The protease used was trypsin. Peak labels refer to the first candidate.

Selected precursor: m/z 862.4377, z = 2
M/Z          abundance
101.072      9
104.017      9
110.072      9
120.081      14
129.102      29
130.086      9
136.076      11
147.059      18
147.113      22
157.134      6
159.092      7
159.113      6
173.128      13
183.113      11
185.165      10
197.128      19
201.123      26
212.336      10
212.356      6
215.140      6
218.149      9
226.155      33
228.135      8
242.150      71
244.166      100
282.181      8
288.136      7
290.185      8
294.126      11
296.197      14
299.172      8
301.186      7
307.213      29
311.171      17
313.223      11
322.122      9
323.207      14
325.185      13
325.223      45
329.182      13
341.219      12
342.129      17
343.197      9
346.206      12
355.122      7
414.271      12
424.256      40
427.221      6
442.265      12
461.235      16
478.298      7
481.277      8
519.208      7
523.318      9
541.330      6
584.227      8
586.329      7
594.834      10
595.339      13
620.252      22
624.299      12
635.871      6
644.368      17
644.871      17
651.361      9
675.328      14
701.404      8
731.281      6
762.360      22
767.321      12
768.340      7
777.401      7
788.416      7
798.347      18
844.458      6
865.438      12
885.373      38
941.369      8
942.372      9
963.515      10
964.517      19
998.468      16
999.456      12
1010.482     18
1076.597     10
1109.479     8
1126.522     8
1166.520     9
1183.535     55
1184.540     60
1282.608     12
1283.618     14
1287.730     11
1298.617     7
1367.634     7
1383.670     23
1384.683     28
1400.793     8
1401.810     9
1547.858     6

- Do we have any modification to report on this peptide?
  Yes, it has propionamide on C11.

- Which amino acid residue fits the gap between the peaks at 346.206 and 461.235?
  Gap of 115.029 observed, consistent with residue mass 115.027 for aspartate (D).

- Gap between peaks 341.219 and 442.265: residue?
  For a gap of 101.046, the match is threonine (T), with residue mass 101.048.

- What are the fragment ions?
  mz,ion
147.113,y(1)
218.149,y(2)
346.206,y(3)
461.235,y(4)
624.299,y(5)
798.347,y(6)
885.373,y(7)
998.468,y(8)
1126.522,y(9)
1183.535,y(10)
1282.608,y(11)
1383.670,y(12)
242.150,b(3)
341.219,b(4)
442.265,b(5)
541.330,b(6)
129.102,y(1)-H2O
130.086,y(1)-NH3
201.123,y(2)-NH3
329.182,y(3)-NH3
1109.479,y(9)-NH3
1166.520,y(10)-NH3
323.207,b(4)-H2O
424.256,b(5)-H2O
523.318,b(6)-H2O
101.072,a(2)
313.223,a(4)
414.271,a(5)
299.172,internal GQL
136.076,Imm-Y
1184.540,y(10) iso1
1283.618,y(11) iso1
1384.683,y(12) iso1

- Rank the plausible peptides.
  GALVTVGQLSC(+71.04)YDQAK [0.90]

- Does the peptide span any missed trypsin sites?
  The peptide contains none.

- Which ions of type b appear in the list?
  b3, b4, b5 and b6.

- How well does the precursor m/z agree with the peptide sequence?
  The m/z should be 862.4378 in theory, so the error is -0.1 ppm.